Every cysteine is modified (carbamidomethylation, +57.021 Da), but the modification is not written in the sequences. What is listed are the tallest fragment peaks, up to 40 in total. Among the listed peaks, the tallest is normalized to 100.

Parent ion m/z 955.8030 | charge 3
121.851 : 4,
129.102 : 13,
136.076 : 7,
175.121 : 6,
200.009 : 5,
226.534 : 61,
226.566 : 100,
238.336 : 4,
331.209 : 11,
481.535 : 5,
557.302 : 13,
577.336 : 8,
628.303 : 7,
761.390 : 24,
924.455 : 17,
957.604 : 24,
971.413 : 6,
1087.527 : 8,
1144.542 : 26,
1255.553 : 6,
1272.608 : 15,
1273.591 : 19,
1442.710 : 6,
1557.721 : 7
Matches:
1. TSIKFPFDQMLDGIQGYYGFPEGVR - fairly confident
Theoretical neutral mass: 2864.3844 Da | Bonds covered: 11 of 24 | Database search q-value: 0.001 | Species: Fervidobacterium islandicum | Residues whose order the peaks leave open: T1-F5, P6-L11, G13-I14, G19-F20, P21-E22, G23-V24
Interpreted peaks:
175.121: y1
331.209: y3
557.302: y5
761.390: y7
924.455: y8
1087.527: y9
1144.542: y10
1272.608: y11
1442.710: y13
1557.721: y14
577.336: b5
1255.553: y11-17
628.303: y11-17^2
1273.591: y22-18^2
136.076: imm Y

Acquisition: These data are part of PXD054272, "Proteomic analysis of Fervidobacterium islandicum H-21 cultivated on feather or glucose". The sample comes from Fervidobacterium islandicum. Experimental condition: strain: H-21; genome: CP126499. The protease here was trypsin. Instrument used: Orbitrap Exploris 480.